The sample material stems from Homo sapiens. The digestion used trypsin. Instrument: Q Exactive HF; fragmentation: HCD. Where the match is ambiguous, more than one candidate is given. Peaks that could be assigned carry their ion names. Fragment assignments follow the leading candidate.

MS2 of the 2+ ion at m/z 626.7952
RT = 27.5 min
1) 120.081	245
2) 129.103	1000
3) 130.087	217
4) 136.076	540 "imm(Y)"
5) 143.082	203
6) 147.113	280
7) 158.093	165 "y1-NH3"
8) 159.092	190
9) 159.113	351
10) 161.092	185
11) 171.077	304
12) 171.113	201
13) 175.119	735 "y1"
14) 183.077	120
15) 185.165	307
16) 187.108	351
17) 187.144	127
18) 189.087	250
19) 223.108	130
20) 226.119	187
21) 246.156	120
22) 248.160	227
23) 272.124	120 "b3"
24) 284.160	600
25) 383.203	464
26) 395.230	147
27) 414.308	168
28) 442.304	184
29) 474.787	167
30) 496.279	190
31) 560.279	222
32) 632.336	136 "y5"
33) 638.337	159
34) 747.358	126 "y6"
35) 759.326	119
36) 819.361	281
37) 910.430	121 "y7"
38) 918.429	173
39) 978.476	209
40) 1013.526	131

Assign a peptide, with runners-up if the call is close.
GDVAYDEAKER
Certainty: 0.99

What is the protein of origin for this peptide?
C-1-tetrahydrofolate synthase, cytoplasmic (MTHFD1, P11586), residues 254 to 264.

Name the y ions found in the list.
y1, y5, y6 and y7.

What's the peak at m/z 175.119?
At m/z 175.119 the ion is y1, which denotes the last residue (R), charge 1+.